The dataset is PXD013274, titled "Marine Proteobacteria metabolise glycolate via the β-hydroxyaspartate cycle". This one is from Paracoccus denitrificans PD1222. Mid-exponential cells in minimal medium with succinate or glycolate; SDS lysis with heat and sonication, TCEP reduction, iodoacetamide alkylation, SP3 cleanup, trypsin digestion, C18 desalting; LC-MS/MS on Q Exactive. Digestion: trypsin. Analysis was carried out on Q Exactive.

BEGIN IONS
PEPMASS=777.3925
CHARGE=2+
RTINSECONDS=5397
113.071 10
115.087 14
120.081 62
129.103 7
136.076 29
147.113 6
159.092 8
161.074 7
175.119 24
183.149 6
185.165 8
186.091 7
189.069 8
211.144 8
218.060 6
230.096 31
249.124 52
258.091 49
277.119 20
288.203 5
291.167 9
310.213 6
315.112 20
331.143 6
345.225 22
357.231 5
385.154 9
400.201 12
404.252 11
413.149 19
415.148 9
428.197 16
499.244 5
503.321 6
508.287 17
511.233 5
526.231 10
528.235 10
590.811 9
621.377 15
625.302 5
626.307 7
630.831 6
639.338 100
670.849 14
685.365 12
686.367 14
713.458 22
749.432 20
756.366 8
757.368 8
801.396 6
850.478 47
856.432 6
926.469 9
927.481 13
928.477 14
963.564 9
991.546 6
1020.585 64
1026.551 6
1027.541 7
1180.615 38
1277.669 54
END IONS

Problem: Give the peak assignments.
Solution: 175.119 -> y1+ +R | 288.203 -> y2+ +L | 345.225 -> y3+ +G | 508.287 -> y4+ +Y | 621.377 -> y5+ +L | 749.432 -> y6+ +Q | 850.478 -> y7+ +T | 963.564 -> y8+ +L | 1020.585 -> y9+ +G | 1180.615 -> y10+ +C(+57.02) | 590.811 -> y10++ | 1277.669 -> y11+ +P | 639.338 -> y11++ | 277.119 -> b2+ +FE | 249.124 -> a2+ | 218.060 -> C(+57.02)G internal | 230.096 -> PC(+57.02)-CO internal | 258.091 -> PC(+57.02) internal | 315.112 -> PC(+57.02)G internal | 331.143 -> C(+57.02)GL internal | 428.197 -> PC(+57.02)GL internal | 120.081 -> F immonium | 136.076 -> Y immonium

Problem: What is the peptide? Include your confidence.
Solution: FEPC(+57.02)GLTQLYGLR (0.99)
Likely also present: GMVDGEAFEGGSAEDYPLVLGSK/3 at m/z 776.69, with 147.113 -> y1+ | 189.069 -> b2+ | 291.167 -> y3+ | 404.252 -> y4+ | 503.321 -> y5+ | 713.458 -> y7+ | 991.546 -> y9+